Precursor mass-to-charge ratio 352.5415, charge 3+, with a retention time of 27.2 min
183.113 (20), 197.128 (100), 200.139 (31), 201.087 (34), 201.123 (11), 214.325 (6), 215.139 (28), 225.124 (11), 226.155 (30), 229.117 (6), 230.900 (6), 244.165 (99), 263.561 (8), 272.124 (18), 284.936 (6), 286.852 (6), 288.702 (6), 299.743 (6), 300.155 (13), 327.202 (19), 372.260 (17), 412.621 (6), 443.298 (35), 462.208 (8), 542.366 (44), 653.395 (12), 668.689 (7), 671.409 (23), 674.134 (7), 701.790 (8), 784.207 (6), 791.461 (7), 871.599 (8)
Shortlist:
* ELAAEVAKPK | 99%
Modified residues: none | Chemical formula: C47H82N12O15 | Calculated mass: 1054.6023 Da | Explained intensity: 66% | Cleavages seen: 5 of 9 | From protein: Polyribonucleotide nucleotidyltransferase (pnp, Q8KBY3) | Location: 221-230 | Precursor neutral mass: 1054.603 Da
Assigned peaks:
mz,ion
244.165,y2
542.366,y5
443.298,y4
201.087,internal AE
200.139,internal AK
226.155,y2-H2O
215.139,a2
671.409,y6
327.202,y6-H2O++
272.124,internal AAE
372.260,y3
300.155,internal AEV
653.395,y6-H2O
225.124,b2-H2O
201.123,internal EV-CO
229.117,internal EV

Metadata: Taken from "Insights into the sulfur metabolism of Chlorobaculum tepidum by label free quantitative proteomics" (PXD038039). Derived from Chlorobaculum tepidum TLS. Conditions of this sample: material: extracellular sulfur globules; time: 40 hours post incubation. The protease used was trypsin. Frag. method: HCD.